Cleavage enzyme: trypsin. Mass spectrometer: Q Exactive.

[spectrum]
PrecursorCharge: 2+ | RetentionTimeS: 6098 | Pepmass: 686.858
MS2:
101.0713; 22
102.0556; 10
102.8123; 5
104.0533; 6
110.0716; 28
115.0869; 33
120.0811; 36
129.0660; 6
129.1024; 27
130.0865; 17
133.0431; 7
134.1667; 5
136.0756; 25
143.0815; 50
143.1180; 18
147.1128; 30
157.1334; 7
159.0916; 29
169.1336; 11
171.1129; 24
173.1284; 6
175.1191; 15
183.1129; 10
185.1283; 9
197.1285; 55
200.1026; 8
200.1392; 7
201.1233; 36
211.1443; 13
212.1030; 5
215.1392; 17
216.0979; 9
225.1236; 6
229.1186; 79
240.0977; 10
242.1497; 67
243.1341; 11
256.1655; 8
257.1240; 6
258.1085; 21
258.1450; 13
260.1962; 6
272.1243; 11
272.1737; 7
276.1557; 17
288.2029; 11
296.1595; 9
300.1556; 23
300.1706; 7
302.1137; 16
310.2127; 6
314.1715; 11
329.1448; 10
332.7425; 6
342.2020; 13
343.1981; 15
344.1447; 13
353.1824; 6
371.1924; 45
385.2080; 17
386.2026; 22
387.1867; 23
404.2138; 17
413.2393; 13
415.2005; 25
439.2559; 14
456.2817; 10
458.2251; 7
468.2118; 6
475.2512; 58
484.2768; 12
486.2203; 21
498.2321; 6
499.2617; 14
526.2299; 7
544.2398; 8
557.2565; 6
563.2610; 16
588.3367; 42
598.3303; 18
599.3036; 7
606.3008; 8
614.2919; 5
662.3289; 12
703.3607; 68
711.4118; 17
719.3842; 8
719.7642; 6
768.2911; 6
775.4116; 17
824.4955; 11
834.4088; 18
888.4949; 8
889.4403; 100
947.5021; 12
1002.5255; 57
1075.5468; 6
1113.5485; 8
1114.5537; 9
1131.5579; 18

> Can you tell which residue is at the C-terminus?
Lysine, symbol K.

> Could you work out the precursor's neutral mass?
Computed: 1371.701 Da. Method: (m/z − 1.00728) × 2.

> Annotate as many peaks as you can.
147.1128,y1 +K
276.1557,y2 +E
404.2138,y3 +Q
475.2512,y4 +A
588.3367,y5 +I
703.3607,y6 +D
889.4403,y7 +W
1002.5255,y8 +L
1131.5579,y9 +E
143.0815,b2 +AA
242.1497,b3 +V
371.1924,b4 +E
484.2768,b5 +L
129.1024,y1-H2O
130.0865,y1-NH3
258.1450,y2-H2O
386.2026,y3-H2O
387.1867,y3-NH3
458.2251,y4-NH3
1113.5485,y9-H2O
353.1824,b4-H2O
115.0869,a2
343.1981,a4
456.2817,a5
143.1180,int(AV-CO)
157.1334,int(IA-CO)
171.1129,int(AV)
185.1283,int(IA)
200.1026,int(AQ)
201.1233,int(VE-CO)
215.1392,int(EL-CO)
225.1236,int(EL-H2O)
229.1186,int(VE)
240.0977,int(QE-H2O)
243.1341,int(EL)
258.1085,int(QE)
272.1737,int(LW-CO)
300.1556,int(AVE)
300.1706,int(LW)
302.1137,int(WD)
329.1448,int(AQE)
342.2020,int(VEL)
413.2393,int(AVEL)
415.2005,int(LWD)
544.2398,int(ELWD)
101.0713,imm(Q)
102.0556,imm(E)
159.0916,imm(W)
1114.5537,y9-H2O iso1

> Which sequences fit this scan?
AAVELWDIAQEK (prob. 99%)

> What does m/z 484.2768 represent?
m/z 484.2768 = b5; the first 5 residues (AAVEL), charge 1+.

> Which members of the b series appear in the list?
b2, b3, b4 and b5.